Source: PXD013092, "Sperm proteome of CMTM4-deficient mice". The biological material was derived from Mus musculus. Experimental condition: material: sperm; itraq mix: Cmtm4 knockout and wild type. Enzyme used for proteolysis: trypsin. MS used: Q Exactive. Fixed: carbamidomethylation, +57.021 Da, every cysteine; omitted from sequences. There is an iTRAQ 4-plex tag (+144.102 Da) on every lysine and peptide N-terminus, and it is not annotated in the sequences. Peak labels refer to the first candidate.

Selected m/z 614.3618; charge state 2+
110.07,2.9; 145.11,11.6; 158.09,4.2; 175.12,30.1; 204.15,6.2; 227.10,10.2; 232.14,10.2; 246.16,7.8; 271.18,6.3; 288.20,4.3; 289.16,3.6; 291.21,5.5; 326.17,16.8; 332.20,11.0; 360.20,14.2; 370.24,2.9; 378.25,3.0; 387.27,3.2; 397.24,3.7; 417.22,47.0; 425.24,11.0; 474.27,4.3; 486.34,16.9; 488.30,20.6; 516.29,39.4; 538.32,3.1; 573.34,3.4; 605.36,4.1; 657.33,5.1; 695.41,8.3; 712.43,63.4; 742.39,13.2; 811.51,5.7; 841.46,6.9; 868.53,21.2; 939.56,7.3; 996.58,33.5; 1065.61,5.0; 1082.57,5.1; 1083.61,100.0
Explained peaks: 175.12 = y1; 288.20 = y2; 387.27 = y3; 486.34 = y4; 712.43 = y6; 811.51 = y7; 868.53 = y8; 939.56 = y9; 996.58 = y10; 232.14 = b1; 289.16 = b2; 360.20 = b3; 417.22 = b4; 516.29 = b5; 742.39 = b7; 841.46 = b8; 158.09 = y1-17; 271.18 = y2-17; 370.24 = y3-17; 695.41 = y6-17; 204.15 = a1; 332.20 = a3; 488.30 = a5; 605.36 = p-18^2; 227.10 = int. PE; 326.17 = int. VPE; 425.24 = int. VPEV; 538.32 = int. PEVVL; 145.11 = cleaved tag
Ranking:
- SGAGVPEVVLR (confidence 99%)
Modified residues: only the fixed ones; Formula: C51[13C]3H94N15[15N]O16; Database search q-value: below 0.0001; Protein match: Nicastrin (Ncstn, P57716); Protein positions: 403-413; Species: Mus musculus; Measured neutral mass: 1226.709 Da